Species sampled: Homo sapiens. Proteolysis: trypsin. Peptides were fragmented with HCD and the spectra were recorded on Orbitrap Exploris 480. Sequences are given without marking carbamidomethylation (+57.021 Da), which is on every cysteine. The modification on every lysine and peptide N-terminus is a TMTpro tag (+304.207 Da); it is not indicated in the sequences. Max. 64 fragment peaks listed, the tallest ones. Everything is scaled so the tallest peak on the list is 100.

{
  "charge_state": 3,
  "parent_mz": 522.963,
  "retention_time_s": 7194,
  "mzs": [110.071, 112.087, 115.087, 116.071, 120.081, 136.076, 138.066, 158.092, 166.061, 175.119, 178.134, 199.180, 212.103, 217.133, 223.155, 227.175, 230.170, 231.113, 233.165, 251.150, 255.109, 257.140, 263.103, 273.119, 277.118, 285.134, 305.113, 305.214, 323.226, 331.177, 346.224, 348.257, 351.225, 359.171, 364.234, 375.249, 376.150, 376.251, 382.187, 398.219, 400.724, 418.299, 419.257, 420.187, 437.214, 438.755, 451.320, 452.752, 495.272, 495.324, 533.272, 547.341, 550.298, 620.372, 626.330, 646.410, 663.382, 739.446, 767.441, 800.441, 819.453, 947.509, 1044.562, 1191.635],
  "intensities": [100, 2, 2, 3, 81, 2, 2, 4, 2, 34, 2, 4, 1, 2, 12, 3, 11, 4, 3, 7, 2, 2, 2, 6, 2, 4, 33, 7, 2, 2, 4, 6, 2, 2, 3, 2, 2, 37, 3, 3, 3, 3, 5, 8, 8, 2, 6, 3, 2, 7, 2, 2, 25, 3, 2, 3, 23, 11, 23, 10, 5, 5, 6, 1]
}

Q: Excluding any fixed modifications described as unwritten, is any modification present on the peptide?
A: No, none.

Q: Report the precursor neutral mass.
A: Neutral mass: 1565.867 Da; formula: (m/z − 1.00728) × 3.

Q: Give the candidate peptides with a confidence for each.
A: AFPFHIIFDR
Confidence: very high, 99%

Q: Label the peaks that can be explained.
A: 110.071 [Imm-H]; 120.081 [Imm-F]; 376.251 [b1]; 175.119 [y1]; 550.298 [y4]; 767.441 [b4]; 663.382 [y5]; 223.155 [int(HI-CO)]; 739.446 [a4]; 800.441 [y6]; 437.214 [y3]; 420.187 [y3-NH3]; 305.214 [whole tag]; 495.324 [a2]; 251.150 [int(HI)]; 348.257 [a1]; 273.119 [y2-NH3]; 1044.562 [y8]; 947.509 [y7]; 158.092 [y1-NH3]; 285.134 [int(FH)]; 199.180 [int(II-CO)]; 452.752 [b5 2+]; 227.175 [int(II)]; 382.187 [int(PFH)]; 400.724 [y6 2+]; 620.372 [b3]; 364.234 [int(HII)]; 398.219 [int(FHI)]; 112.087 [Imm-R-NH3]; 495.272 [int(PFHI)]; 263.103 [int(FD)]; 257.140 [int(FH-CO)]; 533.272 [y4-NH3]; 1191.635 [y9]